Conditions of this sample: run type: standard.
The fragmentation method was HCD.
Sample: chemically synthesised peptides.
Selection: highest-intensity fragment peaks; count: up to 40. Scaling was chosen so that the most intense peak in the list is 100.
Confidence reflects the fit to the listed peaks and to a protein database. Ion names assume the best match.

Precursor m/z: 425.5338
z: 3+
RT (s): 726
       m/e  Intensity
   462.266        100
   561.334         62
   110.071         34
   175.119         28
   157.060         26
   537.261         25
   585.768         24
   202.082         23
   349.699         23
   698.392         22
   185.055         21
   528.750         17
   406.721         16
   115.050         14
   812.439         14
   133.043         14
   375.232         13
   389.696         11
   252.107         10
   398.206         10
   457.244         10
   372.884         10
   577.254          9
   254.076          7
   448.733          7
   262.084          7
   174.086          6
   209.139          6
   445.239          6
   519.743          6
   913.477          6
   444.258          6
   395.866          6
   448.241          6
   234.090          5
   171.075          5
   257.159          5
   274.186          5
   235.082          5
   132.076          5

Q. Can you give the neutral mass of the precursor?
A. The neutral mass is 1273.580 Da, from (m/z − 1.00728) × 3.

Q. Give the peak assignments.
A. 175.12 [y1 +R] | 274.19 [y2 +V] | 375.23 [y3 +T] | 462.27 [y4 +S] | 561.33 [y5 +V] | 698.39 [y6 +H] | 349.70 [y6^2] | 812.44 [y7 +N] | 406.72 [y7^2] | 913.48 [y8 +T] | 457.24 [y8^2] | 537.26 [y9^2 +C(cam)] | 202.08 [b2 +SN] | 257.16 [y2-NH3] | 444.26 [y4-H2O] | 445.24 [y4-NH3] | 398.21 [y7-NH3^2] | 448.24 [y8-H2O^2] | 448.73 [y8-NH3^2] | 528.75 [y9-NH3^2] | 585.77 [y10-NH3^2] | 185.06 [b2-NH3] | 174.09 [a2] | 234.09 [int(C(cam)T-CO)] | 252.11 [int(NH)] | 262.08 [int(C(cam)T)] | 110.07 [imm H] | 133.04 [imm C(cam)]

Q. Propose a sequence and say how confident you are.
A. SNC(cam)TNHVSTVR
Confidence: confident
Other candidates: -

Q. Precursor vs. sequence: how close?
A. The m/z should be 425.5351 in theory, so the error is -2.9 ppm.

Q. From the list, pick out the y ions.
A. y1, y2, y3, y4, y5, y6, y7, y8 and y9.

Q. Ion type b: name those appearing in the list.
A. b2.